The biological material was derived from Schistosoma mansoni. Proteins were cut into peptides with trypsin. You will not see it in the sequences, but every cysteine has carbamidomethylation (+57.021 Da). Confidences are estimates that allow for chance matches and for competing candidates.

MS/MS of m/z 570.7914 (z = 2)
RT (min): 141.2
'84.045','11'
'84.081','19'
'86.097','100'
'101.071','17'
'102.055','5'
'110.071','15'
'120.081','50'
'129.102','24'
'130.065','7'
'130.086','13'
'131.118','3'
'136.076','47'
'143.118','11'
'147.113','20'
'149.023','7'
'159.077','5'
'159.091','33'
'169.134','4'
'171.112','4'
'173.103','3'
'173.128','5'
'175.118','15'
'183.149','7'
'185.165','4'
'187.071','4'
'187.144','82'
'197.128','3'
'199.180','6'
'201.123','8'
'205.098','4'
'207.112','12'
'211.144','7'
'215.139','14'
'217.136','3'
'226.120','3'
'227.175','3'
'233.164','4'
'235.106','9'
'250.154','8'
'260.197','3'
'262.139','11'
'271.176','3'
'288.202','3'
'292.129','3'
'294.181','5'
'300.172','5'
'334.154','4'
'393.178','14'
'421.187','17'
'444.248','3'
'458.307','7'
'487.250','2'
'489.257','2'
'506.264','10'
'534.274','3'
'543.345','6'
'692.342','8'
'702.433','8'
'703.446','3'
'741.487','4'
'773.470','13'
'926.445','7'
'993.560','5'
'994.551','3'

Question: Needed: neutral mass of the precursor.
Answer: By the relation M = (m/z − 1.00728) × 2, M is 1139.568 Da.

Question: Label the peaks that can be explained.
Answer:
147.11,y1
262.14,y2
393.18,y3
506.26,y4
692.34,y5
926.45,y7
215.14,b2
129.10,y1-H2O
130.09,y1-NH3
197.13,b2-H2O
187.14,a2
173.13,int. LS-CO
201.12,int. LS
207.11,int. SF-CO
235.11,int. SF
300.17,int. WL
334.15,int. FW
421.19,int. SFW
534.27,int. LSFW
84.08,imm(K-NH3)
86.10,imm(L/I)
120.08,imm(F)
159.09,imm(W)

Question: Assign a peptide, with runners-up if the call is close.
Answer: TLSFWLMDK [0.99]
Apparently also in the isolation window: FGYAMLAVLR, charge 2, m/z 570.81; its peaks: y1 175.12, b2 205.10, y2 288.20, y4 458.31, y6 702.43, y7 773.47, y9 993.56